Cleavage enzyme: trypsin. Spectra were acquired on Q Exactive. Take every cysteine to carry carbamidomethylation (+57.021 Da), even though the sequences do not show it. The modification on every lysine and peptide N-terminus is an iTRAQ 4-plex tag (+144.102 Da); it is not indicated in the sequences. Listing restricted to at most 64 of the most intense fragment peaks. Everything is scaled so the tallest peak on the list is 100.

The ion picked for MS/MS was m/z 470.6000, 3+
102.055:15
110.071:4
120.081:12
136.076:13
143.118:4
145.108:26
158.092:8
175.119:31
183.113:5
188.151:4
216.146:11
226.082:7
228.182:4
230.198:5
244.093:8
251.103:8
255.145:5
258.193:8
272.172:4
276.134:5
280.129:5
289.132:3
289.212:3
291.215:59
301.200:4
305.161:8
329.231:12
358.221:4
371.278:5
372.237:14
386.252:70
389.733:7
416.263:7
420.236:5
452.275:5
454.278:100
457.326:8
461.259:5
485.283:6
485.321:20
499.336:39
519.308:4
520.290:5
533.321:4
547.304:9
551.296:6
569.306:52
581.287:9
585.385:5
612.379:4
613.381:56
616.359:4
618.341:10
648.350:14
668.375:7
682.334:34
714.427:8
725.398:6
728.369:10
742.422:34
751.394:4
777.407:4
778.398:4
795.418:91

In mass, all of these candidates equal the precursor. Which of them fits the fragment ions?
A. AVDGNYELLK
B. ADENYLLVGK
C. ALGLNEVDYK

C fits best.

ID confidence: 99%
Marked peaks:
  454.28 y2+
  386.25 b3+
  291.22 y1+
  613.38 b5+
  569.31 y3+
  499.34 b4+
  742.42 b6+
  145.11 cleaved tag
  102.06 Imm-E
  136.08 Imm-Y
  329.23 b2+
  216.15 b1+
  244.09 internal-NE
  714.43 a6+
  668.38 y4+
  226.08 internal-NE-H2O
  551.30 y3-H2O+
  725.40 b6-NH3+
  585.39 a5+
  188.15 a1+